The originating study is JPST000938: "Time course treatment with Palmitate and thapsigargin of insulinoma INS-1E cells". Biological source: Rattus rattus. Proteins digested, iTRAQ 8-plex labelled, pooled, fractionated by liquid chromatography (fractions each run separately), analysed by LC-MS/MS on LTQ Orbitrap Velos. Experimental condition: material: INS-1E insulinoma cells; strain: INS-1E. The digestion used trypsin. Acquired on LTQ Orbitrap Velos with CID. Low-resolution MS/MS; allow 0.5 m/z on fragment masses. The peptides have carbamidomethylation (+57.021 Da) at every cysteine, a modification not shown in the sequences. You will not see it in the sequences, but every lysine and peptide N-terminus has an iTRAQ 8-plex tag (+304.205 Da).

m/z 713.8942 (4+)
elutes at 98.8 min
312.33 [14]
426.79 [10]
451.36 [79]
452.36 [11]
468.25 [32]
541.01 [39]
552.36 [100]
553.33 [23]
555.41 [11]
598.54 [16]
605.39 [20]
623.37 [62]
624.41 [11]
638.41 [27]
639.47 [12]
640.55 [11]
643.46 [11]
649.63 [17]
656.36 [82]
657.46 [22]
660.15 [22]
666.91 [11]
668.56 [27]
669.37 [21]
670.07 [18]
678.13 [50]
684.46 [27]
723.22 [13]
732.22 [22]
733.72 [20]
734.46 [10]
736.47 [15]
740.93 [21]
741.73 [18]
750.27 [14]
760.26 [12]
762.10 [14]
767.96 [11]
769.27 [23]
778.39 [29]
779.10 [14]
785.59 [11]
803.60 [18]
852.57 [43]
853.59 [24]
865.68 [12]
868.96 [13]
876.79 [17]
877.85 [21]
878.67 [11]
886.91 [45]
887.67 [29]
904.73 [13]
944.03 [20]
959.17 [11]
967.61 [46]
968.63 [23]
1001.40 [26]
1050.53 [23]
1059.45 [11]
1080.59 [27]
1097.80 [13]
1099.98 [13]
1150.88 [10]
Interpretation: YSTPVDIW(+31.99)SIGTIFAELATK, 0.75
Observed mass: 2851.548 Da
Fragment assignments: y1 (451.36), y2 (552.36), y3 (623.37), y3^2+ (312.33), y4 (736.47), y5 (865.68), y10^2+ (678.13), y11^2+ (734.46), y13^2+ (886.91), y14^2+ (944.03), y15^2+ (1001.40), b1 (468.25), b2 (555.41), b3 (656.36), b5 (852.57), b6 (967.61), b7 (1080.59), b7^2+ (541.01), b14^2+ (959.17), y3-H2O (605.39), b10-H2O^2+ (740.93), b11^2+ or y12^2+ (778.39), y1 iso1 (452.36), y2 iso1 (553.33), y3 iso1 (624.41), b3 iso1 (657.46), b5 iso1 (853.59), b6 iso1 (968.63)